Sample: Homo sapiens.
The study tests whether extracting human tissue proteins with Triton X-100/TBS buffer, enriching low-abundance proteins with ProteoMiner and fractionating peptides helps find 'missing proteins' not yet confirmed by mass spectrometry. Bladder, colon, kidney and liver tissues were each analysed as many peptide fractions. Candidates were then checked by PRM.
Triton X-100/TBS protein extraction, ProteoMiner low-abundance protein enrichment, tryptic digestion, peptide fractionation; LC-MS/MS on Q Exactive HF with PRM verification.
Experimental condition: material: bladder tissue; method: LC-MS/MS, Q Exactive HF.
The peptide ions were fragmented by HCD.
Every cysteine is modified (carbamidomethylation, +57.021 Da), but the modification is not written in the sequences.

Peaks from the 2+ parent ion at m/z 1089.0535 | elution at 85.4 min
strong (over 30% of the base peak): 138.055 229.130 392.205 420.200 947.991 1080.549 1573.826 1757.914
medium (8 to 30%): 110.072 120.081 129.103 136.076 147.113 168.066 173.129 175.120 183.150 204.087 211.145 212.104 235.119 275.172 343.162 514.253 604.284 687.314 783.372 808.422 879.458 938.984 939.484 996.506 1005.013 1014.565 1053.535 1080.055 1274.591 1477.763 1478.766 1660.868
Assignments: 1757.914 y15, 420.200 b4, 392.205 a4, 1080.549 precursor-17(2+), 1573.826 y13, 947.991 y16(2+), 175.120 y1, 110.072 immonium H, 939.484 y16-17(2+), 136.076 immonium Y, 879.458 y15(2+), 235.119 internal-HP, 996.506 y17-17(2+), 1005.013 y17(2+), 1053.535 y18(2+), 1660.868 y14, 1274.591 b12-18, 212.104 internal-PN, 1080.055 precursor-18(2+), 604.284 b6, 1014.565 y8, 938.984 y16-18(2+)
Top hit: APNHPSPAEYVEVLQELQR - probable
Modified residues: none
Error: +0.5 ppm
Explained intensity: 60%
Backbone bonds with an ion: 8 of 18
Source protein: Large proline-rich protein BAG6 (BAG6, P46379)
Species: Homo sapiens
Measured neutral mass: 2176.092 Da
Residues whose order the peaks leave open: P7-V11, E12-Q18